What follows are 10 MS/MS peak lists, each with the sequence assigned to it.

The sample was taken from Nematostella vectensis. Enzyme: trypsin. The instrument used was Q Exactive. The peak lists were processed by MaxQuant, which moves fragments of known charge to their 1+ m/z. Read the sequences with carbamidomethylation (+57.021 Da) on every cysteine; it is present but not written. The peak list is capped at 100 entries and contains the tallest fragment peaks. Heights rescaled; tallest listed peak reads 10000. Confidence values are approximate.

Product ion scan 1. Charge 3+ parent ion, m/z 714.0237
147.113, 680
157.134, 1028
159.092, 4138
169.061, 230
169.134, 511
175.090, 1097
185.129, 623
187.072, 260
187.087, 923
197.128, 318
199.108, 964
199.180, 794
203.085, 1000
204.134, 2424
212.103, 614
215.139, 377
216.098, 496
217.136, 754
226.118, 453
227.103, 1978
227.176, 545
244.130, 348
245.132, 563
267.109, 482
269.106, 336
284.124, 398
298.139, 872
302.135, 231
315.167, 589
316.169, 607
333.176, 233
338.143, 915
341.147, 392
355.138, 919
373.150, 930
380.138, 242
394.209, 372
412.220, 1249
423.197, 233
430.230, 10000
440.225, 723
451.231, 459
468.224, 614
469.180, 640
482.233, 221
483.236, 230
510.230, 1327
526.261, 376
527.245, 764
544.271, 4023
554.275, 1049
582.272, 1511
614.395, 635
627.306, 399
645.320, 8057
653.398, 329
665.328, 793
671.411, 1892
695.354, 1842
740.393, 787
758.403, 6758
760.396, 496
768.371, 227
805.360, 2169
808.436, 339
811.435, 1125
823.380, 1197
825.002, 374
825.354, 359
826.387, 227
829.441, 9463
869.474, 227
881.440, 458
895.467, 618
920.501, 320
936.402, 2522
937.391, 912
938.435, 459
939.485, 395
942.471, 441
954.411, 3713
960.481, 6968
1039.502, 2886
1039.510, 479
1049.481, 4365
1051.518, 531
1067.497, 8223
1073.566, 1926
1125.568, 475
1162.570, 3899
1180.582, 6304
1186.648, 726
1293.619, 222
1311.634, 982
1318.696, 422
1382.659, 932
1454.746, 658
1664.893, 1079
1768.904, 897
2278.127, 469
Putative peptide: EGWLAEHMLIMALTNPEGK
Assignment confidence: 99%
Lower-ranked matches: none found
Modifications: none
Formula: C95H150N24O28S2
Calculated monoisotopic mass: 2139.0493 Da
Share of listed intensity explained: 82%
Measured neutral mass: 2139.049 Da
Marked peaks: 147.11 (y1), 204.13 (y2), 333.18 (y3), 430.23 (y4), 544.27 (y5), 645.32 (y6), 758.40 (y7), 829.44 (y8), 960.48 (y9), 1073.57 (y10), 1186.65 (y11), 1454.75 (y13), 187.07 (b2), 373.15 (b3), 823.38 (b7), 954.41 (b8), 1067.50 (b9), 1180.58 (b10), 1382.66 (b12), 315.17 (y3-H2O), 412.22 (y4-H2O), 526.26 (y5-H2O), 527.25 (y5-NH3), 627.31 (y6-H2O), 740.39 (y7-H2O), 811.44 (y8-H2O), 942.47 (y9-H2O), 169.06 (b2-H2O), 355.14 (b3-H2O), 468.22 (b4-H2O), 805.36 (b7-H2O), 936.40 (b8-H2O), 1049.48 (b9-H2O), 1162.57 (b10-H2O), 1293.62 (b11-H2O), 1039.50 (a9), 157.13 (internal-LA-CO), 175.09 (internal-MA-CO), 185.13 (internal-LA), 197.13 (internal-LT-H2O), 199.11 (internal-PE-CO), 199.18 (internal-LI-CO), 203.09 (internal-MA), 212.10 (internal-NP), 215.14 (internal-LT), 216.10 (internal-TN), 217.14 (internal-ML-CO), 227.10 (internal-PE), 227.18 (internal-LI), 245.13 (internal-ML), 267.11 (internal-EH), 269.11 (internal-HM), 284.12 (internal-PEG), 316.17 (internal-IMA), 338.14 (internal-AEH), 341.15 (internal-NPE), 451.23 (internal-LAEH), 159.09 (W immonium)

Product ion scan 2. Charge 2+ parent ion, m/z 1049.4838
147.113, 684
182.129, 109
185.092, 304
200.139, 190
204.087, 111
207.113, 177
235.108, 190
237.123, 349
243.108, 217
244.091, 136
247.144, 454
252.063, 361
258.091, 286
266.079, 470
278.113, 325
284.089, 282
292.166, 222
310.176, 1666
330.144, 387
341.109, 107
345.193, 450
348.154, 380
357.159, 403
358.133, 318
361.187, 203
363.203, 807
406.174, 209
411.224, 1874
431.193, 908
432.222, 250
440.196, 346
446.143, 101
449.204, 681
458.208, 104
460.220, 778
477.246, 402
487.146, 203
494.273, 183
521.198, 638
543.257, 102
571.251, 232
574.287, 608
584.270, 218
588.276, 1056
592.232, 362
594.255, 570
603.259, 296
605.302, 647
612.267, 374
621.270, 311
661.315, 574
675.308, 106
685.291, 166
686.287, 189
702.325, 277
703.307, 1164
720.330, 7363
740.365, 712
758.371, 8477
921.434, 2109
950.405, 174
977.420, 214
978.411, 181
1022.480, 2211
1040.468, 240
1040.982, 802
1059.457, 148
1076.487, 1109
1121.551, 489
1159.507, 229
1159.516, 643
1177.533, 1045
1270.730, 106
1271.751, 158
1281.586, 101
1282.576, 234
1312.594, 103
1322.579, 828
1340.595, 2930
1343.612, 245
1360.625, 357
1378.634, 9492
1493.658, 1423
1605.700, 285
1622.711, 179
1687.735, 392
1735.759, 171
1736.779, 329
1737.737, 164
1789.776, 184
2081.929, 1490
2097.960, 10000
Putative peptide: KAYNQDPCVTYPSYTYK
Assignment confidence: 99%
Lower-ranked matches: none found
Modifications: only the fixed ones
Formula: C95H136N22O30S
Calculated monoisotopic mass: 2096.9513 Da
Share of listed intensity explained: 86%
Measured neutral mass: 2096.953 Da
Marked peaks: 147.11 (y1), 310.18 (y2), 411.22 (y3), 574.29 (y4), 661.32 (y5), 758.37 (y6), 921.43 (y7), 1022.48 (y8), 1121.55 (y9), 1281.59 (y10), 1378.63 (y11), 1493.66 (y12), 1735.76 (y14), 200.14 (b2), 363.20 (b3), 477.25 (b4), 605.30 (b5), 720.33 (b6), 977.42 (b8), 1076.49 (b9), 1177.53 (b10), 1340.60 (b11), 1687.74 (b14), 292.17 (y2-H2O), 740.37 (y6-H2O), 1360.63 (y11-H2O), 182.13 (b2-H2O), 345.19 (b3-H2O), 460.22 (b4-NH3), 588.28 (b5-NH3), 702.33 (b6-H2O), 703.31 (b6-NH3), 1059.46 (b9-NH3), 1159.52 (b10-H2O), 1322.58 (b11-H2O), 1312.59 (a11), 1040.47 (precursor-H2O++), 2097.96 (precursor), 185.09 (internal-PS), 207.11 (internal-AY-CO), 235.11 (internal-AY), 243.11 (internal-NQ), 244.09 (internal-QD), 258.09 (internal-PC), 278.11 (internal-YN), 330.14 (internal-YPS-H2O), 348.15 (internal-YPS), 357.16 (internal-PCV), 358.13 (internal-NQD), 406.17 (internal-YNQ), 449.20 (internal-TYPS), 458.21 (internal-PCVT), 521.20 (internal-YNQD), 612.27 (internal-PSYTY), 621.27 (internal-PCVTY)

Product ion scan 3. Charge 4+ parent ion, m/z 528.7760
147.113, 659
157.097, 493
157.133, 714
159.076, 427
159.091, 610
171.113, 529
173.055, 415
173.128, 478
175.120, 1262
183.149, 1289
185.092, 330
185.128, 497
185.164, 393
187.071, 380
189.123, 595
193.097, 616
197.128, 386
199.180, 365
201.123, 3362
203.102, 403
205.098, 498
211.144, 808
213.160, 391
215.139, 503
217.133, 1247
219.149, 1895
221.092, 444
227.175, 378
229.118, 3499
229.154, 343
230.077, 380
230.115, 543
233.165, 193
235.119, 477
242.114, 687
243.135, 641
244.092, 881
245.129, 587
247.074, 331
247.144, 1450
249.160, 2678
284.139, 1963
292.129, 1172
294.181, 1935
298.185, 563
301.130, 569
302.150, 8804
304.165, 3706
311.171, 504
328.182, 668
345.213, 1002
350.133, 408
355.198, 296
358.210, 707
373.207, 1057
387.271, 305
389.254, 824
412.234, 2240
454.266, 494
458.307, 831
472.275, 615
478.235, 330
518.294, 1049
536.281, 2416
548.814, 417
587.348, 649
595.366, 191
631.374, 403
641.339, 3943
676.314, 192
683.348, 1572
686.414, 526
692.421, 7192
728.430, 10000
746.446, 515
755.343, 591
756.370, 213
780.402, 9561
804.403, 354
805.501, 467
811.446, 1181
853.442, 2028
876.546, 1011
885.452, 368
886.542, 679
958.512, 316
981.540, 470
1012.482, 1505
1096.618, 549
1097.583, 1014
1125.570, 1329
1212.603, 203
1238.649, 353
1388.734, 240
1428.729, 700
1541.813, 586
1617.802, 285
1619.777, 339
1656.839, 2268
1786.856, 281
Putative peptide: VGDAIDLFYHKPLYADFK
Assignment confidence: 90%
Lower-ranked matches: none found
Modifications: none
Formula: C102H146N22O27
Calculated monoisotopic mass: 2111.0728 Da
Share of listed intensity explained: 11%
Measured neutral mass: 2111.075 Da
Marked peaks: 147.11 (y1), 294.18 (y2), 853.44 (y7), 981.54 (y8), 641.34 (y10++), 1428.73 (y11), 1541.81 (y12), 1656.84 (y13), 157.10 (b2)

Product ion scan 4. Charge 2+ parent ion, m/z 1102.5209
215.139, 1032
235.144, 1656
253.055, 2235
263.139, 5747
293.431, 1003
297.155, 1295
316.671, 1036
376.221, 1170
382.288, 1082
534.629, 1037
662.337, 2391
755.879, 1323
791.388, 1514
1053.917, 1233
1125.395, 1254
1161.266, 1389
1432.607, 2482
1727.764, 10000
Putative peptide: VYITPAQAFFCDEPGWFR
Assignment confidence: 90%
Lower-ranked matches: none found
Modifications: only the fixed ones
Formula: C105H142N24O27S
Calculated monoisotopic mass: 2203.0197 Da
Share of listed intensity explained: 64%
Measured neutral mass: 2203.027 Da
Marked peaks: 662.34 (y5), 791.39 (y6), 1727.76 (y14), 263.14 (b2), 376.22 (b3), 235.14 (a2), 215.14 (internal-IT), 297.16 (internal-PAQ)

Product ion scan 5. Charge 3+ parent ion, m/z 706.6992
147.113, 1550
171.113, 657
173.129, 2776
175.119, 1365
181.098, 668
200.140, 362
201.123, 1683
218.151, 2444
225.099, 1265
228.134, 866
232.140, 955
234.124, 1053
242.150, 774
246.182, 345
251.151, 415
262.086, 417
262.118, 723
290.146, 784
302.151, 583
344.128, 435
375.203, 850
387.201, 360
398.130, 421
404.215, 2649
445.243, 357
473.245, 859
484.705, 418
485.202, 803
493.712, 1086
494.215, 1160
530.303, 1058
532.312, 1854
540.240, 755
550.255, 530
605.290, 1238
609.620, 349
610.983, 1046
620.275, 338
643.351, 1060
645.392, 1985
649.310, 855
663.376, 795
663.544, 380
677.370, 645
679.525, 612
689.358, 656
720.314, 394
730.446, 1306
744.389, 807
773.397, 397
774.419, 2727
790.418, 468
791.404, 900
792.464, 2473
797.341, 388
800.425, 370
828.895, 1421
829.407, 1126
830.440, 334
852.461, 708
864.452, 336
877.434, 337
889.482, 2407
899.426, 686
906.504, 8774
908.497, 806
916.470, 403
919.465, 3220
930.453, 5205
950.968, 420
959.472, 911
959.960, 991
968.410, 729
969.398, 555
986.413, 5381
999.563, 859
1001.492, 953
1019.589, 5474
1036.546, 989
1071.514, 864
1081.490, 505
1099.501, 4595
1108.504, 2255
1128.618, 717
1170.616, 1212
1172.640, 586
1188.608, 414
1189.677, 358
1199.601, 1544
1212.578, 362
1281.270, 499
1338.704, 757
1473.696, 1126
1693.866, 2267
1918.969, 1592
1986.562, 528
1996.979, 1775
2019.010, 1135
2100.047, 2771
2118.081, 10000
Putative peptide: VTSHDSSTNGLINFIKGEAK
Assignment confidence: 99%
Lower-ranked matches: none found
Modifications: none
Formula: C91H148N26O32
Calculated monoisotopic mass: 2117.0753 Da
Share of listed intensity explained: 57%
Measured neutral mass: 2117.076 Da
Marked peaks: 147.11 (y1), 218.15 (y2), 404.22 (y4), 532.31 (y5), 645.39 (y6), 792.46 (y7), 906.50 (y8), 1019.59 (y9), 1189.68 (y11), 1693.87 (y16), 610.98 (y17+++), 959.47 (y18++), 2019.01 (y19), 201.12 (b2), 540.24 (b5), 986.41 (b10), 493.71 (b10++), 1099.50 (b11), 550.26 (b11++), 1212.58 (b12), 1473.70 (b14), 950.97 (b18++), 200.14 (y2-H2O), 889.48 (y8-NH3), 445.24 (y8-NH3++), 1001.49 (y19-NH3++), 797.34 (b8-H2O), 968.41 (b10-H2O), 969.40 (b10-NH3), 484.71 (b10-H2O++), 485.20 (b10-NH3++), 1081.49 (b11-H2O), 877.43 (b17-H2O++), 173.13 (a2), 2118.08 (precursor), 171.11 (internal-GL), 225.10 (internal-SH), 228.13 (internal-IN), 234.12 (internal-NF-CO), 262.12 (internal-NF), 375.20 (internal-INF), 494.22 (b10++ iso1)

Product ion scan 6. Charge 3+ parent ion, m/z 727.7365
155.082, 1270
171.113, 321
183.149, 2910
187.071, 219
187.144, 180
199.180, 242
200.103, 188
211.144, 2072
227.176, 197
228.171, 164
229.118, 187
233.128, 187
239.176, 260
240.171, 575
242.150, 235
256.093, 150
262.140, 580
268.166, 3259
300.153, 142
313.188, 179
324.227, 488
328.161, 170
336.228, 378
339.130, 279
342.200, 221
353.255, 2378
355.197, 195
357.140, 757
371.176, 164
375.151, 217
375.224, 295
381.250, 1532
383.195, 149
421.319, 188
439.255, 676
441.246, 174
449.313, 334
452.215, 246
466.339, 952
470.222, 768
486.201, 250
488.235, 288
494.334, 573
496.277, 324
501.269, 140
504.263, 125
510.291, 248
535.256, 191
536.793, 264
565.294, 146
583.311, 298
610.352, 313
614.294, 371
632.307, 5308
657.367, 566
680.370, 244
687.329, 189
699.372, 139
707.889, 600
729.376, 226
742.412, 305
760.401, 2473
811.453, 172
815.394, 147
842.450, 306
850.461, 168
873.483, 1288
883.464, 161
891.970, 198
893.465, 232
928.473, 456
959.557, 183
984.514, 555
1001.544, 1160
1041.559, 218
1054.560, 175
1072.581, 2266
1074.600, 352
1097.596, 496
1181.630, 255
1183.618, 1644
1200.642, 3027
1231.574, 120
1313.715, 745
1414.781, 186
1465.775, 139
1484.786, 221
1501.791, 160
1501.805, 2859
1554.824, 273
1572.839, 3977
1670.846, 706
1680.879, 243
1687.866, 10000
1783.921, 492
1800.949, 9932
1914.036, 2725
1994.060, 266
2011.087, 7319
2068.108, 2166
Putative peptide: IGPLLDASTIQAQIKPCLDK
Assignment confidence: 99%
Lower-ranked matches: none found
Modifications: only the fixed ones
Formula: C96H165N25O30S
Calculated monoisotopic mass: 2180.1875 Da
Share of listed intensity explained: 89%
Measured neutral mass: 2180.188 Da
Marked peaks: 262.14 (y2), 375.22 (y3), 535.26 (y4), 632.31 (y5), 760.40 (y6), 873.48 (y7), 1001.54 (y8), 1072.58 (y9), 536.79 (y9++), 1200.64 (y10), 1313.72 (y11), 657.37 (y11++), 1414.78 (y12), 707.89 (y12++), 1501.81 (y13), 1572.84 (y14), 1687.87 (y15), 1800.95 (y16), 1914.04 (y17), 2011.09 (y18), 2068.11 (y19), 171.11 (b2), 268.17 (b3), 381.25 (b4), 494.33 (b5), 614.29 (y5-H2O), 984.51 (y8-NH3), 1183.62 (y10-NH3), 699.37 (y12-NH3++), 1484.79 (y13-NH3), 1554.82 (y14-H2O), 1670.85 (y15-NH3), 1783.92 (y16-NH3), 891.97 (y16-H2O++), 1994.06 (y18-NH3), 850.46 (b9-H2O), 240.17 (a3), 353.26 (a4), 466.34 (a5), 155.08 (internal-GP), 183.15 (internal-PL-CO), 187.07 (internal-DA), 199.18 (internal-LL-CO), 200.10 (internal-QA), 211.14 (internal-PL), 227.18 (internal-LL), 229.12 (internal-LD), 242.15 (internal-IQ), 300.15 (internal-LDA), 313.19 (internal-IQA), 324.23 (internal-PLL), 328.16 (internal-QAQ), 342.20 (internal-LLD), 371.18 (internal-PCL), 375.15 (internal-DAST), 439.26 (internal-PLLD), 441.25 (internal-IQAQ), 486.20 (internal-PCLD), 510.29 (internal-PLLDA)

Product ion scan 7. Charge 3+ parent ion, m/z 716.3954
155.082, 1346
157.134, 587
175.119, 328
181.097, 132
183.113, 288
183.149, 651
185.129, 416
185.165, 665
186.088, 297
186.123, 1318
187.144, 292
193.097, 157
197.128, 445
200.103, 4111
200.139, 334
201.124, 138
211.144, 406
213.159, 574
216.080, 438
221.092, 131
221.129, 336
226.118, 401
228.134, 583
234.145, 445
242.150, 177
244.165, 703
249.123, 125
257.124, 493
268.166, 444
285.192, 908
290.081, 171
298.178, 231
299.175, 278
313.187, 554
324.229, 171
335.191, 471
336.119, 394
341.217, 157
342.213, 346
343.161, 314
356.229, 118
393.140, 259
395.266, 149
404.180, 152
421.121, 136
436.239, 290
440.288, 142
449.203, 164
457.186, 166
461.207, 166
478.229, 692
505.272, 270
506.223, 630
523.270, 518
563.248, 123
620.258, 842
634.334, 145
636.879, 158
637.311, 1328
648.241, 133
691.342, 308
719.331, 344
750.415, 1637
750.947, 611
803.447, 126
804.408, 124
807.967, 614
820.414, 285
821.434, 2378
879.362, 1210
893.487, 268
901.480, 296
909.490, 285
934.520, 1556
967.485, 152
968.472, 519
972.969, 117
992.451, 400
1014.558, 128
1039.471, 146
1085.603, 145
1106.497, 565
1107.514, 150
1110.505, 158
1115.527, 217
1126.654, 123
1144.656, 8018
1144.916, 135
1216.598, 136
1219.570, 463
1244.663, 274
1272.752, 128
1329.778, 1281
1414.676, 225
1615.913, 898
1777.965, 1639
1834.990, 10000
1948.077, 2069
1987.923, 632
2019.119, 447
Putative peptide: GAALGYDGLGKPILALNSTTSK
Assignment confidence: 99%
Lower-ranked matches: none found
Modifications: none
Formula: C95H159N25O31
Calculated monoisotopic mass: 2146.1634 Da
Share of listed intensity explained: 65%
Measured neutral mass: 2146.164 Da
Marked peaks: 234.15 (y2), 335.19 (y3), 436.24 (y4), 523.27 (y5), 637.31 (y6), 821.43 (y8), 934.52 (y9), 1144.66 (y11), 1272.75 (y12), 636.88 (y12++), 1329.78 (y13), 1777.97 (y17), 1834.99 (y18), 1948.08 (y19), 2019.12 (y20), 200.10 (b3), 313.19 (b4), 804.41 (y8-NH3), 1126.65 (y11-H2O), 909.49 (y18-NH3++), 285.19 (a4), 157.13 (internal-AL-CO), 183.15 (internal-PI-CO), 185.13 (internal-AL), 186.12 (internal-GK), 193.10 (internal-GY-CO), 200.14 (internal-LN-CO), 211.14 (internal-PI), 221.09 (internal-GY), 228.13 (internal-LN), 242.15 (internal-ALG), 324.23 (internal-PIL), 336.12 (internal-GYD), 343.16 (internal-DGLG), 356.23 (internal-GLGK), 393.14 (internal-GYDG), 395.27 (internal-PILA), 404.18 (internal-NSTT), 449.20 (internal-LGYD)

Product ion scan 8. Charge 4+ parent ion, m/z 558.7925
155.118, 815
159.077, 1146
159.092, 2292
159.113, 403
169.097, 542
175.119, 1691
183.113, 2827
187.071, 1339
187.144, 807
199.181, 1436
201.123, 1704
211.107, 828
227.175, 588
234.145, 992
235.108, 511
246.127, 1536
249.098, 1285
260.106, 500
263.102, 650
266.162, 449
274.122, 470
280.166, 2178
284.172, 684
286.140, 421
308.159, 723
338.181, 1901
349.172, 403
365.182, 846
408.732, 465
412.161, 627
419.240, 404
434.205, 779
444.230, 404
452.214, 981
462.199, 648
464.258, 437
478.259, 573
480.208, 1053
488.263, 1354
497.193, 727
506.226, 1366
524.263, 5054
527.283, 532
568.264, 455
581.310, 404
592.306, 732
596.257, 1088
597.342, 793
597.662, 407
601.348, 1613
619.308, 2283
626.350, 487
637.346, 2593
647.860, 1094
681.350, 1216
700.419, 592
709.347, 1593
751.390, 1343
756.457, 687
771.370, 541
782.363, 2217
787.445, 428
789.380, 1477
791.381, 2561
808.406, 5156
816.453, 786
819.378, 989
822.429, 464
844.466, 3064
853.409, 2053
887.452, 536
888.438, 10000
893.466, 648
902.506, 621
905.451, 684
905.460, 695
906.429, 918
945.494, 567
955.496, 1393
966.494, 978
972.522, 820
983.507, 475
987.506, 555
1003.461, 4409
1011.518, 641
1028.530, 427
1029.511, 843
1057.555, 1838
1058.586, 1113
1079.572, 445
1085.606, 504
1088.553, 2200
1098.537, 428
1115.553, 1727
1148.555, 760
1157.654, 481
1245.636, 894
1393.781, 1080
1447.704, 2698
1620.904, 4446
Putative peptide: FDVKPDSVVCLQGSVLGFHK
Assignment confidence: 99%
Lower-ranked matches: none found
Modifications: only the fixed ones
Formula: C101H158N26O29S
Calculated monoisotopic mass: 2231.1409 Da
Share of listed intensity explained: 24%
Measured neutral mass: 2231.141 Da
Marked peaks: 284.17 (y2), 488.26 (y4), 601.35 (y5), 201.12 (y5+++), 700.42 (y6), 234.15 (y6+++), 787.45 (y7), 844.47 (y8), 972.52 (y9), 1085.61 (y10), 1245.64 (y11), 263.10 (b2), 789.38 (b7), 888.44 (b8), 987.51 (b9), 266.16 (y2-H2O), 955.50 (y9-NH3), 478.26 (y9-NH3++), 771.37 (b7-H2O), 966.49 (b18-NH3++), 235.11 (a2)

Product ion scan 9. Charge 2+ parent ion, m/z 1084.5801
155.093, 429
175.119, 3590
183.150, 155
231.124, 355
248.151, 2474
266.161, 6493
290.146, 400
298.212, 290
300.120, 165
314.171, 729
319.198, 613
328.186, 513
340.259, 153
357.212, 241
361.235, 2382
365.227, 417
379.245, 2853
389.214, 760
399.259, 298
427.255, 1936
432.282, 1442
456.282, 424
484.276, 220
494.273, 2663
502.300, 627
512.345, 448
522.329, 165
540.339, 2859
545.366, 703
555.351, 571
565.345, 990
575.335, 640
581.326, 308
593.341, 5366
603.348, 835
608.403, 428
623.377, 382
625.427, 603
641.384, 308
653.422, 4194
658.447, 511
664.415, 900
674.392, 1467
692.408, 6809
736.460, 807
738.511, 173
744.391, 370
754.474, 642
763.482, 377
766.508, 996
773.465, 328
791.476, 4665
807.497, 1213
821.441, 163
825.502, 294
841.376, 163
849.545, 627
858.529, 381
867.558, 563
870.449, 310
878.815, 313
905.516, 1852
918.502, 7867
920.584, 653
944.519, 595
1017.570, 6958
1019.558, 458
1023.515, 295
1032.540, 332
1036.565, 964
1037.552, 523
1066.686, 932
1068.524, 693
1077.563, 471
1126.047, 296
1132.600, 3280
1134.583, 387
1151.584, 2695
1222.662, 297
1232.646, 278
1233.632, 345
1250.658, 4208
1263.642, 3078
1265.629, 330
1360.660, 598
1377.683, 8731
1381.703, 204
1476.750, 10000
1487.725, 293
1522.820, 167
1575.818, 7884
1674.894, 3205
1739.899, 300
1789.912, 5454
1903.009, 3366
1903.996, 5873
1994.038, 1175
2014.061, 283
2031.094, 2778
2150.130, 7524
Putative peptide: HKIDVVVNMDVPFATIVDR
Assignment confidence: 99%
Lower-ranked matches: none found
Modifications: none
Formula: C97H158N26O28S
Calculated monoisotopic mass: 2167.1460 Da
Share of listed intensity explained: 77%
Measured neutral mass: 2167.146 Da
Marked peaks: 175.12 (y1), 290.15 (y2), 389.21 (y3), 502.30 (y4), 603.35 (y5), 918.50 (y8), 1017.57 (y9), 1132.60 (y10), 1263.64 (y11), 1377.68 (y12), 1476.75 (y13), 1575.82 (y14), 1674.89 (y15), 1789.91 (y16), 1903.01 (y17), 2031.09 (y18), 266.16 (b2), 379.25 (b3), 494.27 (b4), 593.34 (b5), 692.41 (b6), 791.48 (b7), 905.52 (b8), 1036.57 (b9), 1151.58 (b10), 1250.66 (b11), 1994.04 (b18), 1360.66 (y12-NH3), 2014.06 (y18-NH3), 248.15 (b2-H2O), 361.24 (b3-H2O), 575.34 (b5-H2O), 773.47 (b7-H2O), 1232.65 (b11-H2O), 1233.63 (b11-NH3), 565.35 (a5), 664.42 (a6), 763.48 (a7), 1222.66 (a11), 298.21 (internal-VVV), 314.17 (internal-DVV), 328.19 (internal-IDV), 357.21 (internal-KID), 427.26 (internal-IDVV), 456.28 (internal-KIDV), 1904.00 (y17 iso1)

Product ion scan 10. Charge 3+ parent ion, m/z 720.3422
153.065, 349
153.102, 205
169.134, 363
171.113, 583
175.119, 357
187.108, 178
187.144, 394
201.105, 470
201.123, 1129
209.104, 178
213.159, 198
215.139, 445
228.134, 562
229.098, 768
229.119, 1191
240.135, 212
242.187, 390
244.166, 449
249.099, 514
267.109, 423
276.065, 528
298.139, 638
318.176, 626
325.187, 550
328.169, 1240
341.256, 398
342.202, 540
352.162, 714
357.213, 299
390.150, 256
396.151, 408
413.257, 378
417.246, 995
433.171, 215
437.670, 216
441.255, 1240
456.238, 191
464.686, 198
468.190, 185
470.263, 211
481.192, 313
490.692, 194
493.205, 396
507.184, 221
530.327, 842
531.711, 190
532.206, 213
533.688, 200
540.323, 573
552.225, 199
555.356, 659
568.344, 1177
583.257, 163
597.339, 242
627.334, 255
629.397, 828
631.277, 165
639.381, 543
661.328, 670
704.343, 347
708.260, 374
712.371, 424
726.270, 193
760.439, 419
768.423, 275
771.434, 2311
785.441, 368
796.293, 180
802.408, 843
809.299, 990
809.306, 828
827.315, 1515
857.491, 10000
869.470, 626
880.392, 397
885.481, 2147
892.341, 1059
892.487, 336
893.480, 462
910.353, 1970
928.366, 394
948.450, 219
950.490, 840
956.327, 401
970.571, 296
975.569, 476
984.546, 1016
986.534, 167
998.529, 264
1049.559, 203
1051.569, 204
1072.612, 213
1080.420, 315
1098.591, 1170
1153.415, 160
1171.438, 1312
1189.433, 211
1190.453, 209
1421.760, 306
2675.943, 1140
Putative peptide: EHEESNTTCTIPMVIVGNK
Assignment confidence: 99%
Lower-ranked matches: none found
Modifications: only the fixed ones
Formula: C89H147N25O33S2
Calculated monoisotopic mass: 2158.0035 Da
Share of listed intensity explained: 41%
Measured neutral mass: 2158.005 Da
Marked peaks: 318.18 (y3), 417.25 (y4), 530.33 (y5), 629.40 (y6), 760.44 (y7), 857.49 (y8), 970.57 (y9), 267.11 (b2), 396.15 (b3), 726.27 (b6), 827.32 (b7), 928.37 (b8), 464.69 (b8++), 1189.43 (b10), 249.10 (b2-H2O), 507.18 (b4-H2O), 708.26 (b6-H2O), 809.31 (b7-H2O), 910.35 (b8-H2O), 1171.44 (b10-H2O), 328.17 (internal-PMV), 441.26 (internal-IPMV), 540.32 (internal-PMVIV), 597.34 (internal-PMVIVG)